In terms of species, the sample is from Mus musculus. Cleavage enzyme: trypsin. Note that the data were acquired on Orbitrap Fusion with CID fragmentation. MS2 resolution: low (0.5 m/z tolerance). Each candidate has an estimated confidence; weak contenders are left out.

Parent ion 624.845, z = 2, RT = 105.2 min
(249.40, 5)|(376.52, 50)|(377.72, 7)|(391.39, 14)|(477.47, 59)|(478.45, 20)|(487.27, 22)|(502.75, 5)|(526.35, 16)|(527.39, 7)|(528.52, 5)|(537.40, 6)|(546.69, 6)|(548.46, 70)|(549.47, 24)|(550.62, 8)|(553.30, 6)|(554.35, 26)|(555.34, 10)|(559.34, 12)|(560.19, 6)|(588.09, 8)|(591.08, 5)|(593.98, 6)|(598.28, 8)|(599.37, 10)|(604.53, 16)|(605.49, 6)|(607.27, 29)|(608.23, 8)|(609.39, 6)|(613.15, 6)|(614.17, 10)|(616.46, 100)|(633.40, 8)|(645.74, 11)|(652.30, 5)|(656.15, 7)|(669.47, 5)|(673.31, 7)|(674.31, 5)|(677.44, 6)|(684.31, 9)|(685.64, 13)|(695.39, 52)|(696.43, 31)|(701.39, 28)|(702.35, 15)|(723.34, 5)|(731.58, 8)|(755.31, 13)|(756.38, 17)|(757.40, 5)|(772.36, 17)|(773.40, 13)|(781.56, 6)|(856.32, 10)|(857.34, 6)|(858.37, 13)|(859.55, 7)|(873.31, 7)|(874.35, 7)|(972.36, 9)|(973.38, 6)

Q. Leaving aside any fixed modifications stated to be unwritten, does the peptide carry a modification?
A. Yes, the peptide carries a TMT 6/10/11-plex tag on K8.

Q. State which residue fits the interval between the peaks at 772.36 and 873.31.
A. Observed 100.95, residue mass 101.05, matched to threonine (T).

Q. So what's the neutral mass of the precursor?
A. M = (m/z − 1.00728) × 2 = 1247.675 Da.

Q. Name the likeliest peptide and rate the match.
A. {"YLNYFATK[+229.1629]": "99%"}

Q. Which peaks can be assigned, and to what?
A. y1 = 376.52, y1 13C = 377.72, b3 = 391.39, y2 = 477.47, y2 13C = 478.45, a4 = 526.35, b4-NH3 = 537.40, y3 = 548.46, y3 13C = 549.47, b4 = 554.35, b4 13C = 555.34, y4-H2O = 677.44, b5-NH3 = 684.31, y4 = 695.39, b5 = 701.39, b5 13C = 702.35, b6-NH3 = 755.31, b6 = 772.36, b7-NH3 = 856.32, b7-NH3 13C = 857.34, y5 = 858.37, y5 13C = 859.55, b7 = 873.31

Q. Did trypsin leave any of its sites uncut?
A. There are none.

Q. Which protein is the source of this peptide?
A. Netrin receptor UNC5C (Unc5c, O08747), residues 878 to 885; the same sequence is also encoded elsewhere (other genes: 1).

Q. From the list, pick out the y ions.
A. y1, y2, y3, y4 and y5.